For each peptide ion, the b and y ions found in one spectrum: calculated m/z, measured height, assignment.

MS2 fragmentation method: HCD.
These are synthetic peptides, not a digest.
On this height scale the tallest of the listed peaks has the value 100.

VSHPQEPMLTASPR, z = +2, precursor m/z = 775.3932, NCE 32
175.119 | 3 (y1) / 187.108 | 1 (b2) / 272.172 | 3 (y2) / 324.167 | 46 (b3) / 359.204 | 2 (y3) /
421.219 | 1 (b4) / 430.241 | 2 (y4) / 436.737 | 1 (y8^2) / 531.289 | 5 (y5) / 549.278 | 3 (b5) /
565.287 | 1 (y10^2) / 596.295 | 1 (b11^2) / 613.814 | 25 (y11^2) / 644.373 | 1 (y6) / 678.321 | 8 (b6) /
682.343 | 17 (y12^2) / 725.859 | 6 (y13^2) / 872.466 | 43 (y8) / 906.414 | 1 (b8) / 1001.508 | 14 (y9) /
1019.498 | 2 (b9) / 1120.546 | 1 (b10) / 1129.567 | 10 (y10) / 1191.583 | 1 (b11) / 1226.620 | 100 (y11) /
1278.615 | 1 (b12) / 1363.679 | 1 (y12)

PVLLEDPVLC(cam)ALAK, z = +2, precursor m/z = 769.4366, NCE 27
147.113 | 6 (y1) / 197.128 | 93 (b2) / 218.150 | 10 (y2) / 310.213 | 100 (b3) / 331.234 | 5 (y3) /
402.271 | 7 (y4) / 423.297 | 34 (b4) / 436.257 | 2 (y8^2) / 552.339 | 28 (b5) / 562.302 | 16 (y5) /
614.834 | 4 (y11^2) / 667.366 | 47 (b6) / 671.376 | 16 (y12^2) / 675.386 | 9 (y6) / 720.910 | 2 (y13^2) /
774.454 | 3 (y7) / 863.487 | 5 (b8) / 871.507 | 89 (y8) / 976.571 | 5 (b9) / 986.534 | 59 (y9) /
1115.577 | 75 (y10) / 1136.602 | 2 (b10) / 1207.639 | 4 (b11) / 1228.661 | 59 (y11) / 1320.723 | 3 (b12) /
1341.745 | 62 (y12) / 1391.760 | 1 (b13) / 1440.813 | 4 (y13)

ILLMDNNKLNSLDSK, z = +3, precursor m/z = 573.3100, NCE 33
147.113 | 12 (y1) / 227.175 | 70 (b2) / 234.145 | 57 (y2) / 340.259 | 6 (b3) / 349.172 | 15 (y3) /
462.256 | 5 (y4) / 509.780 | 2 (y9^2) / 549.288 | 14 (y5) / 566.801 | 12 (y10^2) / 624.315 | 30 (y11^2) /
663.331 | 20 (y6) / 689.835 | 50 (y12^2) / 746.377 | 100 (y13^2) / 776.415 | 22 (y7) / 786.409 | 2 (b14^2) /
802.919 | 30 (y14^2) / 904.510 | 8 (y8) / 1018.553 | 5 (y9) / 1132.596 | 3 (y10) / 1247.623 | 11 (y11) /
1378.663 | 2 (y12)

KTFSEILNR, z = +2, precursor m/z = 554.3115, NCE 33
175.119 | 18 (y1) / 230.150 | 10 (b2) / 289.162 | 5 (y2) / 402.246 | 10 (y3) / 515.330 | 21 (y4) /
593.293 | 1 (b5) / 644.373 | 16 (y5) / 706.377 | 3 (b6) / 731.405 | 59 (y6) / 819.461 | 2 (b7) /
878.473 | 100 (y7) / 979.521 | 97 (y8)

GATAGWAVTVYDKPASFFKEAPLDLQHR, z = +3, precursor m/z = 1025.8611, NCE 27
175.119 | 29 (y1) / 230.114 | 28 (b3) / 301.151 | 9 (b4) / 358.172 | 21 (b5) / 440.236 | 7 (y3) /
544.251 | 32 (b6) / 553.320 | 43 (y4) / 615.289 | 34 (b7) / 677.367 | 9 (y11^2) / 714.357 | 27 (b8) /
815.405 | 11 (b9) / 878.462 | 100 (y15^2) / 878.484 | 100 (y7) / 914.473 | 14 (b10) / 942.510 | 36 (y16^2) /
949.521 | 47 (y8) / 1000.023 | 15 (y17^2) / 1078.564 | 39 (y9) / 1081.555 | 36 (y18^2) / 1099.549 | 11 (b21^2) /
1131.089 | 22 (y19^2) / 1181.613 | 64 (y20^2) / 1231.147 | 34 (y21^2) / 1266.666 | 51 (y22^2)

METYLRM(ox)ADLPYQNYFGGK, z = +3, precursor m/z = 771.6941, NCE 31
147.113 | 10 (y1) / 204.134 | 11 (y2) / 261.090 | 55 (b2) / 261.156 | 39 (y3) / 362.138 | 14 (b3) /
408.224 | 28 (y4) / 488.730 | 2 (y8^2) / 537.256 | 92 (y9^2) / 564.247 | 23 (b9^2) / 571.287 | 18 (y5) /
593.798 | 3 (y10^2) / 638.285 | 6 (b5) / 669.315 | 2 (b11^2) / 685.330 | 36 (y6) / 760.348 | 8 (y13^2) /
794.387 | 3 (b6) / 813.389 | 45 (y7) / 894.941 | 8 (y15^2) / 941.422 | 3 (b7) / 976.452 | 54 (y8) /
976.472 | 54 (y16^2) / 1026.996 | 27 (y17^2) / 1073.505 | 100 (y9) / 1091.517 | 12 (y18^2) / 1127.486 | 71 (b9) /
1186.589 | 9 (y10) / 1240.570 | 38 (b10)

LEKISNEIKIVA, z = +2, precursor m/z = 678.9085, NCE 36
189.123 | 29 (y2) / 243.134 | 33 (b2) / 371.229 | 27 (b3) / 407.719 | 12 (b7^2) / 430.302 | 17 (y4) /
484.313 | 50 (b4) / 571.345 | 13 (b5) / 584.850 | 20 (b10^2) / 685.388 | 100 (b6) / 814.430 | 52 (b7) /
927.515 | 56 (b8) / 1055.609 | 23 (b9)

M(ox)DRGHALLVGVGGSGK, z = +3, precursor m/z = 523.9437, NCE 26
147.113 | 2 (y1) / 204.134 | 2 (y2) / 291.166 | 2 (y3) / 307.129 | 20 (b5^2) / 330.687 | 3 (y8^2) /
342.648 | 61 (b6^2) / 348.188 | 3 (y4) / 387.229 | 2 (y9^2) / 399.190 | 100 (b7^2) / 405.209 | 16 (y5) /
455.732 | 90 (b8^2) / 504.278 | 12 (y6) / 505.266 | 27 (b9^2) / 533.777 | 15 (b10^2) / 561.299 | 82 (y7) /
583.311 | 4 (b11^2) / 611.822 | 2 (b12^2) / 613.251 | 9 (b5) / 640.332 | 2 (b13^2) / 654.381 | 1 (y14^2) /
660.367 | 62 (y8) / 684.288 | 13 (b6) / 773.452 | 38 (y9) / 797.372 | 12 (b7) / 886.536 | 10 (y10) /
910.456 | 6 (b8) / 957.573 | 2 (y11) / 1009.525 | 1 (b9)

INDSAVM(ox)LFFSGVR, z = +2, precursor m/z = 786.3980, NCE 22
175.119 | 19 (y1) / 228.134 | 29 (b2) / 274.187 | 5 (y2) / 331.209 | 22 (y3) / 343.161 | 29 (b3) /
418.241 | 45 (y4) / 430.193 | 18 (b4) / 501.230 | 25 (b5) / 536.286 | 4 (y9^2) / 565.309 | 68 (y5) /
571.805 | 1 (y10^2) / 600.299 | 28 (b6) / 615.321 | 5 (y11^2) / 672.834 | 14 (y12^2) / 712.378 | 65 (y6) /
729.856 | 30 (y13^2) / 747.334 | 20 (b7) / 825.462 | 48 (y7) / 860.418 | 22 (b8) / 972.497 | 100 (y8) /
1007.487 | 24 (b9) / 1071.566 | 71 (y9) / 1142.603 | 33 (y10) / 1154.555 | 14 (b10) / 1229.635 | 25 (y11) /
1241.587 | 5 (b11) / 1298.609 | 1 (b12) / 1344.662 | 39 (y12) / 1397.677 | 8 (b13) / 1458.705 | 4 (y13)

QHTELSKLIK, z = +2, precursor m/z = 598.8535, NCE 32
147.113 | 73 (y1) / 260.197 | 47 (y2) / 266.125 | 31 (b2) / 367.172 | 3 (b3) / 373.281 | 18 (y3) /
466.295 | 2 (y8^2) / 469.259 | 5 (b8^2) / 496.215 | 2 (b4) / 501.376 | 11 (y4) / 534.824 | 26 (y9^2) /
588.408 | 27 (y5) / 609.299 | 3 (b5) / 696.331 | 8 (b6) / 701.492 | 28 (y6) / 824.426 | 3 (b7) /
830.535 | 34 (y7) / 931.582 | 100 (y8) / 937.510 | 3 (b8) / 1050.594 | 6 (b9)